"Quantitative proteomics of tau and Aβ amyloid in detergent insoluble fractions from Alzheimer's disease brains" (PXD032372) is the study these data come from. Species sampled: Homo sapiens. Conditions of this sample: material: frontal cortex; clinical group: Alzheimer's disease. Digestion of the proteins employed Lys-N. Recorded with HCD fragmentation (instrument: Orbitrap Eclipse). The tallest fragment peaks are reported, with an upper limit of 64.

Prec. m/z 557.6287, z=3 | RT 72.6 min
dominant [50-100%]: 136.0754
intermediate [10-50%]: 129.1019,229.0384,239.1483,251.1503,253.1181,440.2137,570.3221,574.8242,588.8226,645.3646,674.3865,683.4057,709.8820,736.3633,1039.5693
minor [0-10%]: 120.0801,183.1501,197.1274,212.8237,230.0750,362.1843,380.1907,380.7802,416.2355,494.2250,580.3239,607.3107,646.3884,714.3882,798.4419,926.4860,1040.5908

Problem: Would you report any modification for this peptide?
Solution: No.

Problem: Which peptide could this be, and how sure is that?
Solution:
1. KQLEAIDQLHLEYA	99%

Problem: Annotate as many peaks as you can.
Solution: 136.0754 imm. Y | 709.8820 b12++ | 570.3221 b5 | 588.8226 b10++ | 1039.5693 b9 | 253.1181 y2 | 251.1503 int. LH | 683.4057 b6 | 645.3646 b11++ | 239.1483 b2-H2O | 926.4860 b8 | 380.1907 int. HLE | 798.4419 b7 | 120.0801 b2-H2O++